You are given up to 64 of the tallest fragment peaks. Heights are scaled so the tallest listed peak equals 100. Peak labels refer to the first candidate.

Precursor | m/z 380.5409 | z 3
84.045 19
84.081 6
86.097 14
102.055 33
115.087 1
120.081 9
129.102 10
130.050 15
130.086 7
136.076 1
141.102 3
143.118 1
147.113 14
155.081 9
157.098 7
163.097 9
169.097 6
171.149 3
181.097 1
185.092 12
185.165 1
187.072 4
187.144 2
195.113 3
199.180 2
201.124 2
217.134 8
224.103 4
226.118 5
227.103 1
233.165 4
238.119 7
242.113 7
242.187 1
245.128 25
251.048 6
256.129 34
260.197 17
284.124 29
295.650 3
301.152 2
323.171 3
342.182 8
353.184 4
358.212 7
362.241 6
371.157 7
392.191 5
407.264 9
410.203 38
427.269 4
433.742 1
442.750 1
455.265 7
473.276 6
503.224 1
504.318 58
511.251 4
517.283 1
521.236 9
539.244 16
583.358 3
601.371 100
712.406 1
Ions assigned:
* 147.113 = y1 +K
* 260.197 = y2 +I
* 407.264 = y3 +F
* 504.318 = y4 +P
* 601.371 = y5 +P
* 442.750 = y8^2 +PGE
* 185.092 = b2 +SP
* 256.129 = b3 +A
* 353.184 = b4 +P
* 410.203 = b5 +G
* 539.244 = b6 +E
* 129.102 = y1-H2O
* 130.086 = y1-NH3
* 242.187 = y2-H2O
* 712.406 = y6-H2O
* 433.742 = y8-H2O^2
* 238.119 = b3-H2O
* 392.191 = b5-H2O
* 521.236 = b6-H2O
* 157.098 = a2
* 511.251 = a6
* 141.102 = internal PA-CO
* 155.081 = internal PG
* 169.097 = internal PA
* 187.072 = internal GE
* 195.113 = internal PP
* 217.134 = internal PF-CO
* 226.118 = internal APG
* 227.103 = internal EP
* 245.128 = internal PF
* 284.124 = internal PGE
* 323.171 = internal PAPG
* 342.182 = internal PPF
* 358.212 = internal PFI
* 455.265 = internal PPFI
* 84.045 = immonium E-H2O
* 84.081 = immonium K-NH3
* 86.097 = immonium L/I
* 102.055 = immonium E
* 120.081 = immonium F
Likeliest peptide: SPAPGEPPFIK
How sure: 99%
Monoisotopic mass: 1138.6023 Da
Intensity explained: 86%
Cleavages seen: 9 of 10
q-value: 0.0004
Residues whose order the peaks leave open: S1-P2

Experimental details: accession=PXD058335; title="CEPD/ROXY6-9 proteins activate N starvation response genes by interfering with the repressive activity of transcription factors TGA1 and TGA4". The specimen is from Arabidopsis thaliana. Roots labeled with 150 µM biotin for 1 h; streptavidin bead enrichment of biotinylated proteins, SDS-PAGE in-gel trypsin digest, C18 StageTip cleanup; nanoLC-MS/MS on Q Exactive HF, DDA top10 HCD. Sample conditions: strain: Col-0; material: root; treatment: biotin 150 µM, 1 h; extract: streptavidin pull-down of biotinylated proteins. Enzyme used for proteolysis: trypsin. Instrument of acquisition: Q Exactive HF. Fragments with a clear isotope pattern were recalculated as singly charged ions.